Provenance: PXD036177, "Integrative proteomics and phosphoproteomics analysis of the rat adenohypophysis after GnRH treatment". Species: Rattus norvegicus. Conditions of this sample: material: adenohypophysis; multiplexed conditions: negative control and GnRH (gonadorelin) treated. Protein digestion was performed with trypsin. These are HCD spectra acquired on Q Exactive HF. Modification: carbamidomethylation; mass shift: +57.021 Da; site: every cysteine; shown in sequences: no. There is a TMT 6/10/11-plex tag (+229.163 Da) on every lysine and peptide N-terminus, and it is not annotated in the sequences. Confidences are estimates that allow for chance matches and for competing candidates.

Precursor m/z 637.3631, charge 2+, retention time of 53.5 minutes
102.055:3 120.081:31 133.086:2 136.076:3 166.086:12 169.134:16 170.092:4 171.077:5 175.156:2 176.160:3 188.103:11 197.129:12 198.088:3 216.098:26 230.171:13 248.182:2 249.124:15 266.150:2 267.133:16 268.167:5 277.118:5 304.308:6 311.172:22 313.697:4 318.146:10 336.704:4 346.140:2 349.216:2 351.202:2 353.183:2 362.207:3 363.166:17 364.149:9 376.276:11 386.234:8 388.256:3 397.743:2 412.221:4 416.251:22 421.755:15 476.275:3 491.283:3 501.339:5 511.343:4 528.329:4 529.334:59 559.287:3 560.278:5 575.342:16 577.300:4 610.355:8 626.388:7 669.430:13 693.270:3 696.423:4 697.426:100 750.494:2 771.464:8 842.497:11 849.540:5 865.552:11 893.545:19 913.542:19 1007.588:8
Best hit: WLPAPVNTF (secure)
Modified residues: only the fixed ones
Chemical formula: C60[13C]4H93N12[15N]O14
Calculated monoisotopic mass: 1272.7069 Da
Cleavage: one end was not made by the enzyme
Order not fixed by the main ion series: P5-V6
Peak annotations:
| m/z | ion |
|---|---|
| 697.426 | b4 |
| 529.334 | b2 |
| 120.081 | F immonium |
| 216.098 | int(NT) |
| 311.172 | int(PVN) |
| 416.251 | b1 |
| 893.545 | b6 |
| 363.166 | y3-H2O |
| 169.134 | int(PV-CO) |
| 267.133 | y2 |
| 249.124 | y2-H2O |
| 669.430 | a4 |
| 230.171 | cleaved tag |
| 197.129 | int(PV) |
| 166.086 | y1 |
| 865.552 | a6 |
| 188.103 | int(NT-CO) |
| 364.149 | y3-NH3 |
| 1007.588 | b7 |
| 626.388 | b3 |
| 268.167 | int(APV) |
| 501.339 | a2 |
| 560.278 | y5-NH3 |
| 412.221 | int(PVNT) |
| 577.300 | y5 |
| 388.256 | a1 |
| 198.088 | int(NT-H2O) |
| 559.287 | y5-H2O |
| 266.150 | int(PAP) |